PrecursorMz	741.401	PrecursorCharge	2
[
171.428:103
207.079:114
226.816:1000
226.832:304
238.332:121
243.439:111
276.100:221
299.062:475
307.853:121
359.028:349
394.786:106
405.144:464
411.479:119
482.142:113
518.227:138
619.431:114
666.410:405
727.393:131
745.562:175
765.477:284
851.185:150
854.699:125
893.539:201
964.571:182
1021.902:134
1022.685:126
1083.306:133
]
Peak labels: {"405.144": "b3", "666.410": "y3", "765.477": "y4", "276.100": "b2", "893.539": "y5", "964.571": "y6", "518.227": "b4"}
Peptide call: M[Oxidation]QELAQVSQK[TMTpro]
Assignment confidence: 99%
Could also be: n/a
Modifications: oxidation on M1 and a TMTpro tag on K10
Molecular formula: C56[13C]7H109N15[15N]2O21S
Matched intensity: 31%
Bonds covered: 6 of 9
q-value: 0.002
Neutral mass: 1480.787 Da
Stretches of unproven order: M1-Q2, S8-K10

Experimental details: Proteolysis: trypsin. Which instrument? Orbitrap Fusion Lumos.